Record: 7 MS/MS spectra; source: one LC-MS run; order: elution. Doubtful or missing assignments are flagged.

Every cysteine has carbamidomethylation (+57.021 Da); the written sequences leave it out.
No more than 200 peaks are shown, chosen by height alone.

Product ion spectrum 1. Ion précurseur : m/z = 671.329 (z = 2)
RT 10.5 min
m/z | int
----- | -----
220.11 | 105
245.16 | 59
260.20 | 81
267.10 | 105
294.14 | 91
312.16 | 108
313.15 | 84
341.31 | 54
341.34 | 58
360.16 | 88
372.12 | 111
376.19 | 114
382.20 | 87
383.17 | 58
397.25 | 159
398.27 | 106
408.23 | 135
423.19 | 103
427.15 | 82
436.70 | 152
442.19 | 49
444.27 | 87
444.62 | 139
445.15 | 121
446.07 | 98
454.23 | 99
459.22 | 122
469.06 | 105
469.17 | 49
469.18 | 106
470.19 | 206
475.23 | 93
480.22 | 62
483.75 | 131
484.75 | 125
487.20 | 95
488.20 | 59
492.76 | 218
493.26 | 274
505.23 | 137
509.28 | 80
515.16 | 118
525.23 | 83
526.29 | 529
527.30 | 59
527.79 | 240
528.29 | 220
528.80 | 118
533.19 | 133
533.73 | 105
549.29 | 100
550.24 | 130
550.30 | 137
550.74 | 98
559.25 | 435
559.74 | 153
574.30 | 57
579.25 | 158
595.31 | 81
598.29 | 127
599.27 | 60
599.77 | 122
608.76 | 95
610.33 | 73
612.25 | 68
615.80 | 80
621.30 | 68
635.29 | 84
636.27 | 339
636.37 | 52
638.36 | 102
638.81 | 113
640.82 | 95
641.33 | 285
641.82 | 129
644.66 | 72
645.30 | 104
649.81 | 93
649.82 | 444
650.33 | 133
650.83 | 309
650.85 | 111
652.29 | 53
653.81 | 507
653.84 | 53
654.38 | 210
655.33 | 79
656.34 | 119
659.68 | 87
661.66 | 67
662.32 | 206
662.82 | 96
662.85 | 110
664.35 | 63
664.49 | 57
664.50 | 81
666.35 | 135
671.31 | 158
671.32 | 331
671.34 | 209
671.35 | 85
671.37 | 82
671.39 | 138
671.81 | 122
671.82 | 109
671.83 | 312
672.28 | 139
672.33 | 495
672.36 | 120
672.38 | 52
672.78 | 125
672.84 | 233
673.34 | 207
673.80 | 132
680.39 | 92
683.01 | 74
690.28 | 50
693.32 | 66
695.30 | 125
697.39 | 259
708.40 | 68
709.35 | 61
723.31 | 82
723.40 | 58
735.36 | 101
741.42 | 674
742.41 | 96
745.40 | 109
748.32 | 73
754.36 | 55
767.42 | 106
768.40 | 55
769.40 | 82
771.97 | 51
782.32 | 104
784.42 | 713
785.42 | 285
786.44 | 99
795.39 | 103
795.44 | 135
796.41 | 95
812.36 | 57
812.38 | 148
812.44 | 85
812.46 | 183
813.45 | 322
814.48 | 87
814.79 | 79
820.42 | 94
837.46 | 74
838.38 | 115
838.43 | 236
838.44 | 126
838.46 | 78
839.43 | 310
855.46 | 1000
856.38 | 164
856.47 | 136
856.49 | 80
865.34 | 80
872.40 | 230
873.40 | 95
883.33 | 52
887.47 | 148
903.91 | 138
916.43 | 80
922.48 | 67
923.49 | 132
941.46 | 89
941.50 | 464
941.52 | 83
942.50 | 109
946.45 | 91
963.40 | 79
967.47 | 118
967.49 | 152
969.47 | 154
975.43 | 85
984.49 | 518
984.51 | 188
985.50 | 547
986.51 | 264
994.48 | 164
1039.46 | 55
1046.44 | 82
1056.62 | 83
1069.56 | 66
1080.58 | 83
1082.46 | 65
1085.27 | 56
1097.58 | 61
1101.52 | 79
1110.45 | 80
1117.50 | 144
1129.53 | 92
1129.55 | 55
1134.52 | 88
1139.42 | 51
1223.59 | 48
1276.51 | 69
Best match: EDIEASK(carb)EHLK - very likely, 90%
Calculated monoisotopic mass: 1340.6572 Da
Marked peaks: [(260.20, "y2"), (397.25, "y3"), (526.29, "y4"), (697.39, "y5"), (784.42, "y6"), (855.46, "y7"), (984.51, "y8"), (492.76, "y8++"), (1097.58, "y9"), (549.29, "y9++"), (487.20, "b4"), (1082.46, "b9"), (837.46, "y7-H2O"), (838.44, "y7-NH3"), (967.49, "y8-NH3"), (483.75, "y8-H2O++"), (1080.58, "y9-NH3"), (598.29, "y10-NH3++"), (469.18, "b4-H2O"), (662.32, "parent-H2O++"), (662.82, "parent-NH3++"), (488.20, "b4 M+1"), (527.30, "y4 M+1"), (785.42, "y6 M+1"), (856.47, "y7 M+1")]

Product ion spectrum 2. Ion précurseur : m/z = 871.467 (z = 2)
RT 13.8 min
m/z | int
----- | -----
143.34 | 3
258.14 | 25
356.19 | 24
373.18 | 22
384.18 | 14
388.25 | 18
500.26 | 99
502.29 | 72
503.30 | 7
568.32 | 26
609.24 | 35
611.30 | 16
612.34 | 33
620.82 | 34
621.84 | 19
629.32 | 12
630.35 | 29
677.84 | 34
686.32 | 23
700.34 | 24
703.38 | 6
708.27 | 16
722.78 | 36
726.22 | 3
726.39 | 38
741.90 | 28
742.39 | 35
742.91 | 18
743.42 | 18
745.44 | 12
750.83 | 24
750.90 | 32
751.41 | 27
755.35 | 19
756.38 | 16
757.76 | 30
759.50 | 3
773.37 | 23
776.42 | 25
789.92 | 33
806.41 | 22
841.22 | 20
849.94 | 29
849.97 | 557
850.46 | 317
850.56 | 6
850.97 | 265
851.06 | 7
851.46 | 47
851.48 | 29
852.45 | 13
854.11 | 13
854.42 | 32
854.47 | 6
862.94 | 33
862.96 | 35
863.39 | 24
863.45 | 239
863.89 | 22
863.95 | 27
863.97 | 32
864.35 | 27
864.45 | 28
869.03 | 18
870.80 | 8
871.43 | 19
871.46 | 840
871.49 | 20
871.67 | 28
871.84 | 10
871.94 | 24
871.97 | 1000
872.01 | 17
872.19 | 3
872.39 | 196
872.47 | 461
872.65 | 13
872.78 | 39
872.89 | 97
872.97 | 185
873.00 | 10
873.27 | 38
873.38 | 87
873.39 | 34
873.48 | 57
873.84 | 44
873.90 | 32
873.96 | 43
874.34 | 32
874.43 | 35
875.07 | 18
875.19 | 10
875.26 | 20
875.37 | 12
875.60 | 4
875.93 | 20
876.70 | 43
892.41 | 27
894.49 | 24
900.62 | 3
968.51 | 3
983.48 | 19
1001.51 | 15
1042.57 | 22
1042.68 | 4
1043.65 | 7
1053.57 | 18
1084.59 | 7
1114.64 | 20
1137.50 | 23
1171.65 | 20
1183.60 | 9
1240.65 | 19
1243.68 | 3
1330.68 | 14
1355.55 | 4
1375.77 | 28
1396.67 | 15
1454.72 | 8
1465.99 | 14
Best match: LEKEEAK(carb)QIQNLQK - toss-up, 40%
Marked peaks: [(388.25, "y3"), (502.29, "y4"), (630.35, "y5"), (1042.57, "y8"), (621.84, "y10++"), (500.26, "b4"), (629.32, "b5"), (700.34, "b6"), (1240.65, "b10"), (620.82, "b10++"), (677.84, "b11++"), (258.14, "y2-NH3"), (854.47, "y7-NH3"), (741.90, "y12-NH3++"), (806.41, "y13-NH3++"), (611.30, "b5-H2O"), (854.42, "b7-NH3"), (789.92, "b13-NH3++"), (862.96, "parent-NH3++"), (871.46, "parent++"), (742.39, "y12-NH3++ M+1")]

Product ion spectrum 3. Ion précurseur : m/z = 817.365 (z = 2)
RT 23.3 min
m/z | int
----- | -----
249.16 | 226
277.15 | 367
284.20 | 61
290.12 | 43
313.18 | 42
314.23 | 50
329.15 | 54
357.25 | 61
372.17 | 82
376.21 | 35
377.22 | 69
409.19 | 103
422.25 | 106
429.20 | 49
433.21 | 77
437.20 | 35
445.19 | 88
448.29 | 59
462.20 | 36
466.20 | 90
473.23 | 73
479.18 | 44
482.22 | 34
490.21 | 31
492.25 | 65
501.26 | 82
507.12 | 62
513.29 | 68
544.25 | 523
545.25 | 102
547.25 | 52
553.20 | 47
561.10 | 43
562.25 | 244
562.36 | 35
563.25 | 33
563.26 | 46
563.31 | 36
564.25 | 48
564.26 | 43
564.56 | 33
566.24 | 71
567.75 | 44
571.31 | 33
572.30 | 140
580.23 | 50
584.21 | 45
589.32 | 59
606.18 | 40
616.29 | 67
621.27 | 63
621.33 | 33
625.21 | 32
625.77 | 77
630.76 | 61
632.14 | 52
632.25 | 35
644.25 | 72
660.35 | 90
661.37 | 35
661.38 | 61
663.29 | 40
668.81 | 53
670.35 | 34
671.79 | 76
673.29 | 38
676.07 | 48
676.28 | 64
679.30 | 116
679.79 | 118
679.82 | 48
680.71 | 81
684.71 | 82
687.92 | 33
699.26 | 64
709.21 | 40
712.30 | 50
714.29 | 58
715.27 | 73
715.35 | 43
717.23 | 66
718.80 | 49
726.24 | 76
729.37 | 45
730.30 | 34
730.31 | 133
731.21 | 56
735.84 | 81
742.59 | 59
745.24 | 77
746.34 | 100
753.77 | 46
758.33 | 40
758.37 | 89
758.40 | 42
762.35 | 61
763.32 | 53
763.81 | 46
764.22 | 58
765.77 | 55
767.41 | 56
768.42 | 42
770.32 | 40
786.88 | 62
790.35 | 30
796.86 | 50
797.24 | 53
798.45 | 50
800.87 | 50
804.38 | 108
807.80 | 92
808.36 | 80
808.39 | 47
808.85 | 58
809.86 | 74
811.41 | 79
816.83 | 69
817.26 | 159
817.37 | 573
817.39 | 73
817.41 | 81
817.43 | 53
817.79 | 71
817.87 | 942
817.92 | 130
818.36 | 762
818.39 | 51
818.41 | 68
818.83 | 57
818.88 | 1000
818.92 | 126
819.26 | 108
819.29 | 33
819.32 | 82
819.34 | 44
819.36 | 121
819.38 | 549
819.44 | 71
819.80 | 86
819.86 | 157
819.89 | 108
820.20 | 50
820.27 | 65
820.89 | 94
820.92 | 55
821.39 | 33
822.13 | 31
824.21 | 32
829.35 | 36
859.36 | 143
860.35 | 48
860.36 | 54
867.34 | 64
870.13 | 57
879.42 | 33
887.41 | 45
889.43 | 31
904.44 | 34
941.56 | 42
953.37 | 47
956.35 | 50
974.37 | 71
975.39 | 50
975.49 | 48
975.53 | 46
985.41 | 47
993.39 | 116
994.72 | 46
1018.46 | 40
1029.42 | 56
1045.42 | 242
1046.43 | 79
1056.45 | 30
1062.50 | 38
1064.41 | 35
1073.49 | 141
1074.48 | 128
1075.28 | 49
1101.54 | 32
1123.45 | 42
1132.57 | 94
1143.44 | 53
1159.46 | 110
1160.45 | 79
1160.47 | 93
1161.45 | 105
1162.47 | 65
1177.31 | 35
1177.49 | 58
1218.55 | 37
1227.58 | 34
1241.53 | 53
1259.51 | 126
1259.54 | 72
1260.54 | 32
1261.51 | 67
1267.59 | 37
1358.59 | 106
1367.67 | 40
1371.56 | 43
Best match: no confident match

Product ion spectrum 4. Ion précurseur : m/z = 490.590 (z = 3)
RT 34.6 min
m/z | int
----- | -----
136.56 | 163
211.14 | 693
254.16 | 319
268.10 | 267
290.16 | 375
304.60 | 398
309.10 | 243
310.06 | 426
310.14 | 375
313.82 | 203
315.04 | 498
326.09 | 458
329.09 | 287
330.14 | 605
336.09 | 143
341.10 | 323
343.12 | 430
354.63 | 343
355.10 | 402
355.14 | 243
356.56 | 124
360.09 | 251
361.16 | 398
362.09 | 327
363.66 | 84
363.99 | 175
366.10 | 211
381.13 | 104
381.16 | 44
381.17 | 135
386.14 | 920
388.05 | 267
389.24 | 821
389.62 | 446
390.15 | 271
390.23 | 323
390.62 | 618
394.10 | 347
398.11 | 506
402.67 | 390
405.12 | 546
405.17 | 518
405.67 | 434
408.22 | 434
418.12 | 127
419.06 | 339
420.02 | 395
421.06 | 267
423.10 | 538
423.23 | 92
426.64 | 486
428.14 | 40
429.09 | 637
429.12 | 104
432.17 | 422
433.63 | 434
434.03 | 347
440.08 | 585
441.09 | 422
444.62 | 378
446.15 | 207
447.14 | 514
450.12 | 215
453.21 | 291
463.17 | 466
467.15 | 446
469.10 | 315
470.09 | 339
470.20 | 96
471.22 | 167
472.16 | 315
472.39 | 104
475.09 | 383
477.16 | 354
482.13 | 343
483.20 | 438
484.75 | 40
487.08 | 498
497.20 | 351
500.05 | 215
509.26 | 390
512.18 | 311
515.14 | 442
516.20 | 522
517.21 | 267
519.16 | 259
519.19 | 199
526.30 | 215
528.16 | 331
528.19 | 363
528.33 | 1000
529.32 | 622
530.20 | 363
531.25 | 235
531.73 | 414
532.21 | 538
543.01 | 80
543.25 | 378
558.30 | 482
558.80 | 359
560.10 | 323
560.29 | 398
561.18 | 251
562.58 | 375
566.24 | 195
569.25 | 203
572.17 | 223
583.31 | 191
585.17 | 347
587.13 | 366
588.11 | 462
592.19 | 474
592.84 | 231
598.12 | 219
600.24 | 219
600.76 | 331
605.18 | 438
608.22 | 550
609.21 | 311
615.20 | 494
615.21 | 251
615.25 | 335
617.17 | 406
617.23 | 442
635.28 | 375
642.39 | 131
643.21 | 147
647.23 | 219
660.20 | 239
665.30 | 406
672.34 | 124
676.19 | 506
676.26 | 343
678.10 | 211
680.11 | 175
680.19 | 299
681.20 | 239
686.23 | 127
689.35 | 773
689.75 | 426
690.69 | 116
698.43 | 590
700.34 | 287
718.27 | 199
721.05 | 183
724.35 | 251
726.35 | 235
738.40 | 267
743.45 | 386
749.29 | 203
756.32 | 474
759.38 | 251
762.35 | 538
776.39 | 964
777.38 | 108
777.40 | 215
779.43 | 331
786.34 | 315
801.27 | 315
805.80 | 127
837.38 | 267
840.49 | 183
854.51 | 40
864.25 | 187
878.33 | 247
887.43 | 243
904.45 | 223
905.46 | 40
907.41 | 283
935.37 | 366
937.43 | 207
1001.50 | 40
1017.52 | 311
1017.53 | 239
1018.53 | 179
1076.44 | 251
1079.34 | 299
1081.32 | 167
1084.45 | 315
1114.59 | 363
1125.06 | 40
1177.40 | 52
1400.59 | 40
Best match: LNQPLQSYHELK - long shot, 30%
Marked peaks: [(389.24, "y3"), (526.30, "y4"), (689.35, "y5"), (776.39, "y6"), (904.45, "y7"), (1017.52, "y8"), (1114.59, "y9"), (672.34, "y5-NH3"), (887.43, "y7-NH3"), (777.40, "y6 M+1"), (905.46, "y7 M+1")]

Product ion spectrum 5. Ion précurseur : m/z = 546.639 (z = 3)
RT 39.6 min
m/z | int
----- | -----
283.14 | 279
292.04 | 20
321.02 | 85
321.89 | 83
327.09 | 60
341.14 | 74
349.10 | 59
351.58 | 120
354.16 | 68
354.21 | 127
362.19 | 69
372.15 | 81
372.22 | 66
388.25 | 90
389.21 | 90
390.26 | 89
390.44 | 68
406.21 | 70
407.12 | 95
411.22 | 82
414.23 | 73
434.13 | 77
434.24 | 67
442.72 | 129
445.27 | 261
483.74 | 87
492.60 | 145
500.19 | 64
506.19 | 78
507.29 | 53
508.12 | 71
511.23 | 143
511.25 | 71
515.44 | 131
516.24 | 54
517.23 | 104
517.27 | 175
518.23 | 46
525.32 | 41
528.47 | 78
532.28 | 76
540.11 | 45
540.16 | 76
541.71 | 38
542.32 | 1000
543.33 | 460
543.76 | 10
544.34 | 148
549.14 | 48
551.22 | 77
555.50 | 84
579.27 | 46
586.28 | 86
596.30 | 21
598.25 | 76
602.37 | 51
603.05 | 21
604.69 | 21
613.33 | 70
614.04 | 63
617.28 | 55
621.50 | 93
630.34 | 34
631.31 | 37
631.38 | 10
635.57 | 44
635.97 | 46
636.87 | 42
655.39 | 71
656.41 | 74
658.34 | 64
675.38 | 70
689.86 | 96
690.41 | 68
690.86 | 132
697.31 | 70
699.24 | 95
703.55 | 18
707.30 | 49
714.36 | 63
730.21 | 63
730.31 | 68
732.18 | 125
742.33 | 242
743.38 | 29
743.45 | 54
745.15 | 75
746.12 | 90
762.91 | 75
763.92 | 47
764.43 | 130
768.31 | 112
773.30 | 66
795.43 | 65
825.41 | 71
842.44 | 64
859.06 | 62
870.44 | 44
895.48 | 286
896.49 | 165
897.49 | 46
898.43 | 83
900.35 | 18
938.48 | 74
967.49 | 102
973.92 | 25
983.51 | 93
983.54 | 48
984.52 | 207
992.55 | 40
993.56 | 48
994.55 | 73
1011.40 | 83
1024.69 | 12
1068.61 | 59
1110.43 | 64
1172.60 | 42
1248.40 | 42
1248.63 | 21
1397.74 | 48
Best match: LKPQYLE(-h2o)ELPGQLK - toss-up, 45% or LKPQYLEE(-h2o)LPGQLK - toss-up, 45%
Marked peaks under the best match: [(388.25, "y3"), (445.27, "y4"), (542.32, "y5"), (655.39, "y6"), (895.48, "y8"), (762.91, "y13++"), (630.34, "b5"), (743.45, "b6"), (372.22, "b6++"), (983.51, "b8"), (689.86, "b12++"), (613.33, "b5-NH3"), (483.74, "b8-NH3++"), (283.14, "internal PGQ"), (354.21, "internal KPQ"), (516.24, "internal QYLE(-h2o)"), (517.27, "internal KPQY"), (742.33, "internal PQYLE(-h2o)E"), (543.33, "y5 M+1"), (896.49, "y8 M+1"), (897.49, "y8 M+2")]

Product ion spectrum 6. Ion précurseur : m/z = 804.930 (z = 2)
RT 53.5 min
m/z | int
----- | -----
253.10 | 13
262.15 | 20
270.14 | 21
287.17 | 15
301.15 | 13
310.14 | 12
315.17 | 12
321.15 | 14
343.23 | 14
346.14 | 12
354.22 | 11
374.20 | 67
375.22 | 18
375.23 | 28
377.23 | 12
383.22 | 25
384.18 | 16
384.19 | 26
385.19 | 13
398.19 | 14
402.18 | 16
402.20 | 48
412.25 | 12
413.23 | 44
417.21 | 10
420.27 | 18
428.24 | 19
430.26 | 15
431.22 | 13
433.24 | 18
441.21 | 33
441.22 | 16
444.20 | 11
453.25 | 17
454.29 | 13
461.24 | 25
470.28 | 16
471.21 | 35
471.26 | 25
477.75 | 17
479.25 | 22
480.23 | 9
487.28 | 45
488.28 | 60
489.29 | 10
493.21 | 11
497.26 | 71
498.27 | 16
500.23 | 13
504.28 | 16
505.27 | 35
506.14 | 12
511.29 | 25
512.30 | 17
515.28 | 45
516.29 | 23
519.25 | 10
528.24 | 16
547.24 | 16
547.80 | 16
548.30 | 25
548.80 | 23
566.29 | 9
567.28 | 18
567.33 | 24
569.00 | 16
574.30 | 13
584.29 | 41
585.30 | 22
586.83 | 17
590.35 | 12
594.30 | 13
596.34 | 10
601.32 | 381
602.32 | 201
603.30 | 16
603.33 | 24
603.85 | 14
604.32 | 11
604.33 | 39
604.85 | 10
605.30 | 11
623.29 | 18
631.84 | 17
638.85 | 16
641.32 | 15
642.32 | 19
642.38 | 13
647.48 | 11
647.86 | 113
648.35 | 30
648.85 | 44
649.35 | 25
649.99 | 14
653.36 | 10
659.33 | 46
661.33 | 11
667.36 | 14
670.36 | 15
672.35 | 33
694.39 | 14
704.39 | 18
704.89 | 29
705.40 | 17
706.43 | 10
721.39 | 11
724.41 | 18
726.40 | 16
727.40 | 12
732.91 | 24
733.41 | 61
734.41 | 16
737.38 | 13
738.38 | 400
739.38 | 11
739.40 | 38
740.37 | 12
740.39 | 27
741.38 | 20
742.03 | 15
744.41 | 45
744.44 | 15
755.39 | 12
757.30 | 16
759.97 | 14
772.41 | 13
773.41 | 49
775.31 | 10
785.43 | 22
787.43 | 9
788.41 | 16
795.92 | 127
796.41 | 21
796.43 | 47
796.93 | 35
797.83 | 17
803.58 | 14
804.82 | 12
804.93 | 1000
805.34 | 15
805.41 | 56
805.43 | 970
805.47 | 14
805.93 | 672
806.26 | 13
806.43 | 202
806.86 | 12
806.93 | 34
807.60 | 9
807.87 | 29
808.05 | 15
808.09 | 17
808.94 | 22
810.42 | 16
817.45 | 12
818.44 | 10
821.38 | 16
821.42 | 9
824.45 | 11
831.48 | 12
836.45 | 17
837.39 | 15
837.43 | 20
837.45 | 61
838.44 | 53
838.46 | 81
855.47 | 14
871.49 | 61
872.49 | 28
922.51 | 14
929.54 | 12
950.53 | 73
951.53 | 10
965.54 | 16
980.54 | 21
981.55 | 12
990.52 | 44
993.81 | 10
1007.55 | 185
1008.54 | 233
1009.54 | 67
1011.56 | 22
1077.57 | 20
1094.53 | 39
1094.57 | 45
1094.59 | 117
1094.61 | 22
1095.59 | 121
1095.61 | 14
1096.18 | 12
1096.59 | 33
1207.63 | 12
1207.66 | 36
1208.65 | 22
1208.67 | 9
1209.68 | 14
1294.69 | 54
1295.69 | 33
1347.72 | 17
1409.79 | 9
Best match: GSGLSLSGIVHPELSR - toss-up, 50% or GSGLSLSGLVHPELSR - toss-up, 50%
Marked peaks under the best match: [(262.15, "y2"), (375.23, "y3"), (504.28, "y4"), (601.32, "y5"), (738.38, "y6"), (837.45, "y7"), (950.53, "y8"), (1007.55, "y9"), (1094.59, "y10"), (547.80, "y10++"), (1207.66, "y11"), (604.33, "y11++"), (1294.69, "y12"), (647.86, "y12++"), (704.39, "y13++"), (732.91, "y14++"), (402.20, "b5"), (515.28, "b6"), (602.32, "b7"), (659.33, "b8"), (772.41, "b9"), (871.49, "b10"), (1008.54, "b11"), (1347.72, "b14"), (1077.57, "y10-NH3"), (638.85, "y12-H2O++"), (724.41, "y14-NH3++"), (384.19, "b5-H2O"), (497.26, "b6-H2O"), (584.29, "b7-H2O"), (641.32, "b8-H2O"), (990.52, "b11-H2O"), (487.28, "a6"), (795.92, "parent-H2O++"), (796.41, "parent-NH3++"), (804.93, "parent++"), (498.27, "b6-H2O M+1"), (516.29, "b6 M+1"), (603.33, "b7 M+1"), (648.35, "y12++ M+1"), (648.85, "y12++ M+2"), (649.35, "y12++ M+3"), (704.89, "y13++ M+1"), (705.40, "y13++ M+2"), (796.43, "parent-H2O++ M+1"), (796.93, "parent-H2O++ M+2"), (805.43, "parent++ M+1"), (805.93, "parent++ M+2"), (806.43, "parent++ M+3"), (872.49, "b10 M+1"), (951.53, "y8 M+1"), (1009.54, "b11 M+1"), (1095.59, "y10 M+1"), (1096.59, "y10 M+2"), (1208.67, "y11 M+1"), (1209.68, "y11 M+2"), (1295.69, "y12 M+1")]

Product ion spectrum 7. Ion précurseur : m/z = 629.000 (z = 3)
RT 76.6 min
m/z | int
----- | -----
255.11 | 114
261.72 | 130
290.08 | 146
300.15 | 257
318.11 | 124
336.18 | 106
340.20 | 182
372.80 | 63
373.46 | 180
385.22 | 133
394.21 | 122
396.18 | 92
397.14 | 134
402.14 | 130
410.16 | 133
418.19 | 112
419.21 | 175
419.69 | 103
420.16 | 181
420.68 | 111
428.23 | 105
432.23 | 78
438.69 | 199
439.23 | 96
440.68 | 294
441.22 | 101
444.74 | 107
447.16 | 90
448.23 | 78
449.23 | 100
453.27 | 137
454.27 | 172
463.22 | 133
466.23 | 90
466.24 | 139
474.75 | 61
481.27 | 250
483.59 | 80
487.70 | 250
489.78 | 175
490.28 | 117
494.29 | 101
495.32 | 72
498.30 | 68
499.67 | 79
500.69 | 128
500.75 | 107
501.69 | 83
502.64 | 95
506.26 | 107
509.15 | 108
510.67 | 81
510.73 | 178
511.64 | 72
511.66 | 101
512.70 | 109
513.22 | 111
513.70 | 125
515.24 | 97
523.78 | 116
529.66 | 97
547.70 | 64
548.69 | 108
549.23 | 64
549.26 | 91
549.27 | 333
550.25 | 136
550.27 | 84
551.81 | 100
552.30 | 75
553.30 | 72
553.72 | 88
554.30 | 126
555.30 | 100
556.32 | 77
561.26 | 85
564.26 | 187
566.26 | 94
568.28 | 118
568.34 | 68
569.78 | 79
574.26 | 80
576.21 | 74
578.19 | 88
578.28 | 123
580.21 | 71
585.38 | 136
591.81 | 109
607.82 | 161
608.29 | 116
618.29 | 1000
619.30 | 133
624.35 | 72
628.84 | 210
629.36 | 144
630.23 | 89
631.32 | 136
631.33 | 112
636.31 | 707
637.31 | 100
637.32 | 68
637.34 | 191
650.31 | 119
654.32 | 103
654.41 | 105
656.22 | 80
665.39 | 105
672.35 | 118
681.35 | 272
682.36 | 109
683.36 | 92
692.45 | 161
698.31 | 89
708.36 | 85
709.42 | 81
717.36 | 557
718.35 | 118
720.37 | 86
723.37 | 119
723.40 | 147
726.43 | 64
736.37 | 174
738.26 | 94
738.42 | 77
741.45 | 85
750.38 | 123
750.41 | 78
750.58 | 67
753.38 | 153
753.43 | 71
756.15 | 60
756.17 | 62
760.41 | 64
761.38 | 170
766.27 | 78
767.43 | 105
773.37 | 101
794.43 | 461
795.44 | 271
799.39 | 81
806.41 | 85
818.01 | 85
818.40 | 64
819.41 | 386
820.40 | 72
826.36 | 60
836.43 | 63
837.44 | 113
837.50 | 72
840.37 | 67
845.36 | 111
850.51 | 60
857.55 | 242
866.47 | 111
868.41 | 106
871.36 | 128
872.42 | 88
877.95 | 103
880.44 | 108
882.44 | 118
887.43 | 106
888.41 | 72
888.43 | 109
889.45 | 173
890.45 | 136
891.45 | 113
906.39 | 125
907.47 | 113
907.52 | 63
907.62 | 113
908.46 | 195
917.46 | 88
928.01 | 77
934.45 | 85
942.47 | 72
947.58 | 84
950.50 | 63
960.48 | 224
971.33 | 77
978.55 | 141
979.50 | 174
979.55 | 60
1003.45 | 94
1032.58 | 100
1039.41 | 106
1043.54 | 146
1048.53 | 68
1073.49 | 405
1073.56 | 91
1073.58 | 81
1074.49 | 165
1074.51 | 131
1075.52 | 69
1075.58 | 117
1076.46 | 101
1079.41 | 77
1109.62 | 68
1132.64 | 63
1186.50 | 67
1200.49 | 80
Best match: no reliable match

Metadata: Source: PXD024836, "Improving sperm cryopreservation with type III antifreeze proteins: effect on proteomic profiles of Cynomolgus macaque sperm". The study asks how antifreeze protein III (AFP III) protects cynomolgus macaque sperm during cryopreservation. Sperm proteomes of three groups were compared: fresh sperm, sperm frozen-thawed without AFP III, and sperm frozen-thawed with 0.1 µg/ml AFP III. Experimental condition: organism: Macaca fascicularis; material: sperm. Proteolysis: trypsin. Instrument used: timsTOF Pro.